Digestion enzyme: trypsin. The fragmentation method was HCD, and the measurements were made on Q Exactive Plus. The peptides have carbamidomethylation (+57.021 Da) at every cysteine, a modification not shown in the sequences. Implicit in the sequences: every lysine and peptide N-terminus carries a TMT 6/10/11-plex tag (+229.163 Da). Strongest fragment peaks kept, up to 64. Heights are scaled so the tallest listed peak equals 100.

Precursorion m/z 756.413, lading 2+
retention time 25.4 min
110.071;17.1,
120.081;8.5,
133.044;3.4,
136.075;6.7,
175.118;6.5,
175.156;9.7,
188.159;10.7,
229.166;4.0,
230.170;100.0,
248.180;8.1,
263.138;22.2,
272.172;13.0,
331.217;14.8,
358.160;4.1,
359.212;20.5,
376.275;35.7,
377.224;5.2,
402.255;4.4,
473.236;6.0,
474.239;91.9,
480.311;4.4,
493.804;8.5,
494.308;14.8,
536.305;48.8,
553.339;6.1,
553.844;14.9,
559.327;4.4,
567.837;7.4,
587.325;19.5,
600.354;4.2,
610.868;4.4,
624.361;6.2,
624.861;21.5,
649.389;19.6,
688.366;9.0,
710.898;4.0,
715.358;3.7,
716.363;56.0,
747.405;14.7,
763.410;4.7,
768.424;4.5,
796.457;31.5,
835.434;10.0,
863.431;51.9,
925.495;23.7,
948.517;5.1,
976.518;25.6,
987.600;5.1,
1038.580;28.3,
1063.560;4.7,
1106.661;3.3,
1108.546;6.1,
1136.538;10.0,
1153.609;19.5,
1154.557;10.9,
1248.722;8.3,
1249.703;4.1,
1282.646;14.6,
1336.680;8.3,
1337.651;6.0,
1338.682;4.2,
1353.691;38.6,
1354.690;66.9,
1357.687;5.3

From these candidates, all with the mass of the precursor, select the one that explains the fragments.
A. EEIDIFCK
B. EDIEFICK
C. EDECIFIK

Select B (EDIEFICK). Matched b and y ions: 8 for A, 14 for B and 6 for C.

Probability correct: 99%
Explained peaks:
y1 376.275
y2 536.305
y3 649.389
y4 796.457
y5 925.495
y6 1038.580
y7 1153.609
b1 359.212
b2 474.239
b3 587.325
b4 716.363
b5 863.431
b6 976.518
b7 1136.538
a1 331.217
a3 559.327
a4 688.366
a5 835.434
a6 948.517
a7 1108.546
precursor-18^2+ 747.405
int DIE 358.160
imm. F 120.081
imm. C(cam) 133.044
whole tag 230.170